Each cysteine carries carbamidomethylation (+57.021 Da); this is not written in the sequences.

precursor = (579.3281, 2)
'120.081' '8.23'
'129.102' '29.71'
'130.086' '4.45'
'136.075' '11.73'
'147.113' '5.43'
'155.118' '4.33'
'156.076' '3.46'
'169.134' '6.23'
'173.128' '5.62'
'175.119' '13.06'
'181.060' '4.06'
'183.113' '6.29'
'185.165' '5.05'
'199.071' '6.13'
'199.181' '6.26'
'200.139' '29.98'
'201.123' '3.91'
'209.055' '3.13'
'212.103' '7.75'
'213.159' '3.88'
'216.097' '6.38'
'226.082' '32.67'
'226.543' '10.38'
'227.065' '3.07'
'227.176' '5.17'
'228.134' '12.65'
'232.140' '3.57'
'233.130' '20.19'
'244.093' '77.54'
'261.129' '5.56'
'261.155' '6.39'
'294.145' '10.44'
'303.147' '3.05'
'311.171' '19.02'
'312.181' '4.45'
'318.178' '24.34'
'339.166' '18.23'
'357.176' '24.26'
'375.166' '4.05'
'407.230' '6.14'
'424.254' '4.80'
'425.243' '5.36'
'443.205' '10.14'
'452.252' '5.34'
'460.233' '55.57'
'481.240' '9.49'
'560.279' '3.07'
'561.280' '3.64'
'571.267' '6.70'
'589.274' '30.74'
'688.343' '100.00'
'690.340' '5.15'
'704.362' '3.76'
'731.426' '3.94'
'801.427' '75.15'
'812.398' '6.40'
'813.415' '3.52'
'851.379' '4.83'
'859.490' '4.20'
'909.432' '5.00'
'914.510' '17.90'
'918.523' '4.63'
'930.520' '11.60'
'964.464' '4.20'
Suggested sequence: NIAQLETQLK
Estimated confidence: fairly confident
Mods: none | Molecular formula: C50H88N14O17 | Cleavages seen: 4 of 9 | From protein: Uncharacterized protein (Ferpe_1674, H9UDY9) | Residues: 52-61 | Taxon: Fervidobacterium pennivorans | Neutral mass: 1156.642 Da | Order not fixed by the main ion series: N1-I2, L5-L9
Peak assignments: y1-H2O 129.102; y1-NH3 130.086; y1 147.113; a2 200.139; b2 228.134; y6 731.426; y7 859.490; y8 930.520

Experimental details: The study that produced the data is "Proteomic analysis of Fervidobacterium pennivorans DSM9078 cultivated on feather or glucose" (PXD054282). Sample origin: Fervidobacterium pennivorans DSM 9078. The study asks which enzymes the thermophilic anaerobe Fervidobacterium pennivorans DSM 9078 uses to degrade chicken feather keratin. Cells were grown with feather or glucose as the sole carbon source, and both the cellular proteome and the exoproteome were analysed by label-free shotgun proteomics. Sample details: strain: DSM 9078; genome: CP003260. The digest was prepared with trypsin. The instrument in this experiment was Orbitrap Exploris 480.